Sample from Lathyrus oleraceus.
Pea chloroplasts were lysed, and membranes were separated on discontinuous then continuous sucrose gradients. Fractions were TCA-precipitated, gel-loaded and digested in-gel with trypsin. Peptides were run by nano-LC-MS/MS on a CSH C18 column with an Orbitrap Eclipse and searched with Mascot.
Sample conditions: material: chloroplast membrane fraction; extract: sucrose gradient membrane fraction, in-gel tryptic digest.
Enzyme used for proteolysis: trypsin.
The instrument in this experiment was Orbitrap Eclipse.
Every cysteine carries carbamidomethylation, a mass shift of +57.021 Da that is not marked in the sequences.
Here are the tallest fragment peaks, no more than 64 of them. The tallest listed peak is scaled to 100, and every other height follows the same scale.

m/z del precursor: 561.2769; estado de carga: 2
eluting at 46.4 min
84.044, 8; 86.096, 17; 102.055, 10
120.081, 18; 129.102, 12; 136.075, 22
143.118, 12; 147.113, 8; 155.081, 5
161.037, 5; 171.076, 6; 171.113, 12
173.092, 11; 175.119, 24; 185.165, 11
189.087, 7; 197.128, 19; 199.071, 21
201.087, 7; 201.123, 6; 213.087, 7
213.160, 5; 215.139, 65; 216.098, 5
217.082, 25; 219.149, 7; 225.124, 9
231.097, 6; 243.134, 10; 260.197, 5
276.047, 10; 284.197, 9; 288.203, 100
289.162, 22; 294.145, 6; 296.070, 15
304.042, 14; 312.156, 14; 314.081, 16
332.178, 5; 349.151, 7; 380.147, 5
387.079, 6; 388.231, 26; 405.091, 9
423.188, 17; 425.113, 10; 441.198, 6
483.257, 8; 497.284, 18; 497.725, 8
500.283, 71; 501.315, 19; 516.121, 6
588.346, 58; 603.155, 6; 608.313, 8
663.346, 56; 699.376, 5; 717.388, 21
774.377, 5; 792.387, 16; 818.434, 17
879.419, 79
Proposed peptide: ELSEYPDIR
Certainty: 99%
Modified residues: none
Molecular formula: C49H76N12O18
Monoisotopic mass: 1120.5401 Da
Mass error: -0.7 ppm
Explained intensity: 55%
Bond coverage: 6 of 8
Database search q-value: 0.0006
Organism: Pisum sativum
Fragment ions:
mz,ion
84.04,imm E-H2O
86.10,imm L/I
102.06,a1+
136.08,imm Y
175.12,y1+
189.09,SE-CO internal
199.07,SE-H2O internal
201.12,LS internal
213.09,PD internal
215.14,a2+
217.08,SE internal
225.12,b2-H2O+
243.13,b2+
288.20,y2+
312.16,b3-H2O+
332.18,y5++
380.15,SEY internal
441.20,b4-H2O+
483.26,y4-NH3+
500.28,y4+
663.35,y5+
774.38,y6-H2O+
792.39,y6+
879.42,y7+